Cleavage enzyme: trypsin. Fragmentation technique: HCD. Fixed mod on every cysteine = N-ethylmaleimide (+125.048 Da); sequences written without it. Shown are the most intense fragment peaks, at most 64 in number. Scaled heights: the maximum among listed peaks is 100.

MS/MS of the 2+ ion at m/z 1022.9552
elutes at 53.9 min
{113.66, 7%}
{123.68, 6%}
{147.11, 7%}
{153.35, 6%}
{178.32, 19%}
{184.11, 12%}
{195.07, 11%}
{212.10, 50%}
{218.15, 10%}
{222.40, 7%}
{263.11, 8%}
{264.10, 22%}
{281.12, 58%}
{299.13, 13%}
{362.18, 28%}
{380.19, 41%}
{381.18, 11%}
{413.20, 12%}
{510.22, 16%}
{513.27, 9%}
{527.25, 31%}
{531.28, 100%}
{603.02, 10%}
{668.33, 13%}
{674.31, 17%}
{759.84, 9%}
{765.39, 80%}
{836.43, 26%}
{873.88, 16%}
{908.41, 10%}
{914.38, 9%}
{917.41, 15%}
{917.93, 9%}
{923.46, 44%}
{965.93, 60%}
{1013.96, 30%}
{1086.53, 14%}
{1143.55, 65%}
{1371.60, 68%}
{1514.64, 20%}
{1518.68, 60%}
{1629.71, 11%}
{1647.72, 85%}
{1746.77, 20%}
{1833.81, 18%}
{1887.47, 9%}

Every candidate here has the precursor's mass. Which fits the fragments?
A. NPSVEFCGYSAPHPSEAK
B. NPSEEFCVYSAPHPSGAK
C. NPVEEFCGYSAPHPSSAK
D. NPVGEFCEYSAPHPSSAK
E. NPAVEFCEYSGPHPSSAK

Choose A, NPSVEFCGYSAPHPSEAK. b and y ions matched: 24 for A, 10 for B, 7 for C, 7 for D and 7 for E.

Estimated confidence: 99%
Fragment assignments: 147.11 [y1], 184.11 [a2], 195.07 [b2-17], 212.10 [b2], 218.15 [y2], 281.12 [b3-18], 299.13 [b3], 380.19 [b4-18], 381.18 [b4-17], 413.20 [internal PSVE], 510.22 [b5-17], 513.27 [y5-18], 527.25 [b5], 531.28 [y5], 668.33 [y6], 674.31 [b6], 759.84 [y13^2], 765.39 [y7], 836.43 [y8], 873.88 [y15^2], 908.41 [y16-18^2], 914.38 [b16^2], 917.41 [y16^2], 923.46 [y9], 965.93 [y17^2], 1013.96 [prec-18^2], 1086.53 [y10], 1143.55 [y11], 1371.60 [y12], 1514.64 [b13], 1518.68 [y13], 1629.71 [y14-18], 1647.72 [y14], 1746.77 [y15], 1833.81 [y16]